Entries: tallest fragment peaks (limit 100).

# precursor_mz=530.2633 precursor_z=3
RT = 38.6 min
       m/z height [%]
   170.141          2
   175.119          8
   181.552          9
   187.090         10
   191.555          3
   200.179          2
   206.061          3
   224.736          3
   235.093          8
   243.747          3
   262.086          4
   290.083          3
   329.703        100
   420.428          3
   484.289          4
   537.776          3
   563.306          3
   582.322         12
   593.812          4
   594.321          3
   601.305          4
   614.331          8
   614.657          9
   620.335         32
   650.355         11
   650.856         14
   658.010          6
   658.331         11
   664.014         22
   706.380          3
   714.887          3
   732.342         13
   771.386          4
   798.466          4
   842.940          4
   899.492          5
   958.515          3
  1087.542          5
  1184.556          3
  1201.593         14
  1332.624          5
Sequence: C[+57.0215]ELLQRAGEDLER
Chance of being right: 90%
Modifications: carbamidomethylation on C1; Calculated monoisotopic mass: 1587.7675 Da; Cleavages seen: 3 of 12; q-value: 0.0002; From protein: UPF0449 protein C19orf25 (C19orf25, Q9UFG5); Protein positions: 87-99; Organism: Homo sapiens; Neutral mass: 1587.768 Da; Order not shown by the fragments: C1-E2, L4-E12
Assignments: y1 at 175.119, a2 at 262.086, b2 at 290.083, y10++ at 593.812, y11++ at 650.355, y11++ isotope at 650.856

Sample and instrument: organism=Homo sapiens. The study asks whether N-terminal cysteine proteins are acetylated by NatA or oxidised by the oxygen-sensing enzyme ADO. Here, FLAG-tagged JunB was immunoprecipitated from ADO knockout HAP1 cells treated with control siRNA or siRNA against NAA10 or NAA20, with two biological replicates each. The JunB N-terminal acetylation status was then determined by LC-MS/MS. Experimental condition: strain: HAP1; material: cells; genotype: ADO knockout, transfected with JUNB-FLAG plasmid; health: chronic myelogenous leukemia derived cell line; treatment: non-targeting control siRNA; dose: 25 nM siRNA; medium: IMDM; extract: JUNB-FLAG immunoprecipitation (Flag-Trap), Arg-C digest. Mass spectrometer Orbitrap Eclipse, fragmentation HCD.